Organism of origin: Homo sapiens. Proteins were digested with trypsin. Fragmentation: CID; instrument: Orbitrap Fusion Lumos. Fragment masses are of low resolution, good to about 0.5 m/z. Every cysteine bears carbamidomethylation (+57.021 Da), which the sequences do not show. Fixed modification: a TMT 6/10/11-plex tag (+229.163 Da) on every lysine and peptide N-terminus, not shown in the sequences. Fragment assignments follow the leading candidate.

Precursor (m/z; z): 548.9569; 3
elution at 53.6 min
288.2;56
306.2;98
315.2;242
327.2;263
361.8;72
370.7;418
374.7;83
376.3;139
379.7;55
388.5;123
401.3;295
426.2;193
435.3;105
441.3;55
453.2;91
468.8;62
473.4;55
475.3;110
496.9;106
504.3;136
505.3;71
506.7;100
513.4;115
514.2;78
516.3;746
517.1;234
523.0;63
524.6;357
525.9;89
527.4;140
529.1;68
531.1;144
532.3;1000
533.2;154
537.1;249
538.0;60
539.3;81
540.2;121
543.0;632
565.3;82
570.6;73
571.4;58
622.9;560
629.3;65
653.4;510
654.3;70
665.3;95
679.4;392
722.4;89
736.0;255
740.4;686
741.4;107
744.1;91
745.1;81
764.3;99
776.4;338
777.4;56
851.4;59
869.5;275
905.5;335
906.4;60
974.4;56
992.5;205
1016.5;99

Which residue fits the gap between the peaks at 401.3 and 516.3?
A gap of 115.0 fits aspartate (D), residue mass 115.0.

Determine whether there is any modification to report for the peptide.
Nope.

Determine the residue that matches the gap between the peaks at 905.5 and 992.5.
The gap is 87.0, which matches serine (S), residue mass 87.0.

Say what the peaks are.
288.2 -> y2; 327.2 -> y5^2+; 361.8 -> y6-18^2+; 370.7 -> y6^2+; 379.7 -> b6-18^2+; 401.3 -> y3; 426.2 -> y7-18^2+; 435.3 -> y7^2+; 453.2 -> b7^2+; 475.3 -> b3; 496.9 -> b8^2+; 516.3 -> y4; 517.1 -> y4 isotope; 532.3 -> b4; 533.2 -> b4 isotope; 543.0 -> parent-18^3+; 565.3 -> b9^2+; 622.9 -> b10^2+; 653.4 -> y5; 654.3 -> y5 isotope; 665.3 -> y12^2+; 679.4 -> b11^2+; 722.4 -> y6-18; 736.0 -> b12^2+; 740.4 -> y6; 741.4 -> y6 isotope; 776.4 -> b6; 777.4 -> b6 isotope; 851.4 -> y7-18; 869.5 -> y7; 905.5 -> b7; 906.4 -> b7 isotope; 974.4 -> b8-18; 992.5 -> b8; 1016.5 -> y8

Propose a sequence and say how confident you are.
SASGPFESHDLLR
Confidence: 99%

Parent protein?
Proteasome maturation protein (POMP, Q9Y244), residues 20 to 32.

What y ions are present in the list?
y2, y3, y4, y5, y6, y7, y8 and y12.